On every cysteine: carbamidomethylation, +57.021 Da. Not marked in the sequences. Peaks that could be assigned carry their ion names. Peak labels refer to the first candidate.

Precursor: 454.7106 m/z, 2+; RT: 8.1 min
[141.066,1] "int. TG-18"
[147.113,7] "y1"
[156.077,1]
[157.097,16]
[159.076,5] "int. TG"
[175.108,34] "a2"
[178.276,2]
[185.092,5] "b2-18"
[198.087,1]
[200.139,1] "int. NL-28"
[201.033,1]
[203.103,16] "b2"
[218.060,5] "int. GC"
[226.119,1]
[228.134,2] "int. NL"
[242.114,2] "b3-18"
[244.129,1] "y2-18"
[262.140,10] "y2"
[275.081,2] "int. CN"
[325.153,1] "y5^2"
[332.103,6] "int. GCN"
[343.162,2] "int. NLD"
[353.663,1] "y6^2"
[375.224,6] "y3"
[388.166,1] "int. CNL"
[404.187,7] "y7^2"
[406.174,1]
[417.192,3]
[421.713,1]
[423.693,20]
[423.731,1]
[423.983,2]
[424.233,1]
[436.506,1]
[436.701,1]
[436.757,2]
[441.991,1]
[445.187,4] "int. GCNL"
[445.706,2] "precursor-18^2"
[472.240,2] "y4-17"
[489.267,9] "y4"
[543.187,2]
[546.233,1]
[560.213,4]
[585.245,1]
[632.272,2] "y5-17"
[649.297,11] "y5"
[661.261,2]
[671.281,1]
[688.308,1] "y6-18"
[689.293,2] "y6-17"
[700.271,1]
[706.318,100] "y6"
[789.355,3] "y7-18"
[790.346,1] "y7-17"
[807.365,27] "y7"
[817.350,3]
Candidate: TTGCNLDK
Assignment confidence: 99%
Mods: only the fixed ones; Elemental formula: C35H61N11O15S; Mass error: -0.3 ppm; Explained intensity: 79%; Cleavages seen: 7 of 7; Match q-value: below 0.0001; Protein match: Nuclear factor of activated T-cells 5 (NFAT5, O94916)

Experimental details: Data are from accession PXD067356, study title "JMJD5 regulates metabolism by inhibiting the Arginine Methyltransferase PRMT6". The study covers Homo sapiens and Mus musculus. Conditions of this sample: genotype: JMJD5 wild type. Digestion enzyme: trypsin. Run on Orbitrap Fusion Lumos, fragmented with HCD.